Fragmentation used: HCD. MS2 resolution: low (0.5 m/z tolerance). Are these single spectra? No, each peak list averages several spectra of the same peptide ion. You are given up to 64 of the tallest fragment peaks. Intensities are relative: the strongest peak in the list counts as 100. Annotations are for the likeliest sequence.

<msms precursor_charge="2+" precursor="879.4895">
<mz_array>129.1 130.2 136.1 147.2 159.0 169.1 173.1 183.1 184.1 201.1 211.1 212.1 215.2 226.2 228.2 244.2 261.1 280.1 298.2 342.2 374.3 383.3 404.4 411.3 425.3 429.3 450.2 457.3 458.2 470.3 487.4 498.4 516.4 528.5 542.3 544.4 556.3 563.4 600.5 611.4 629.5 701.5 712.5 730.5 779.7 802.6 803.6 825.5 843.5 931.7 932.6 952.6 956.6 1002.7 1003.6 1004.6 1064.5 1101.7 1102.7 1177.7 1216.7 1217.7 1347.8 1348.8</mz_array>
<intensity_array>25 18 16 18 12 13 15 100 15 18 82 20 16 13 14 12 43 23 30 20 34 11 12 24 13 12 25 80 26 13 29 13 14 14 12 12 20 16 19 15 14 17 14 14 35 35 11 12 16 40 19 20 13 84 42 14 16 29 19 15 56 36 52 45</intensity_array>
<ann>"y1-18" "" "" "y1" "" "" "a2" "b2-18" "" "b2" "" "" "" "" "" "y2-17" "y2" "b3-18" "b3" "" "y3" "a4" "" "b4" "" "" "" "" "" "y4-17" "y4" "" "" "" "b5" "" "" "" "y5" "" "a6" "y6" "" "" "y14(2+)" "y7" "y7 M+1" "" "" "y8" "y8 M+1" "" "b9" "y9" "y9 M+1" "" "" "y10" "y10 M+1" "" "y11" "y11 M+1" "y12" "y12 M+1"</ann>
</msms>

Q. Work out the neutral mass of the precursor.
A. Applying (m/z − 1.00728) × 2 yields 1756.964 Da.

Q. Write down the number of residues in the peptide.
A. 16 residues long.

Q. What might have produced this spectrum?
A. LSPLMDVAETTLLLNK
Match confidence: 0.99
Next best: none

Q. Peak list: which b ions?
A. b2, b3, b4, b5 and b9.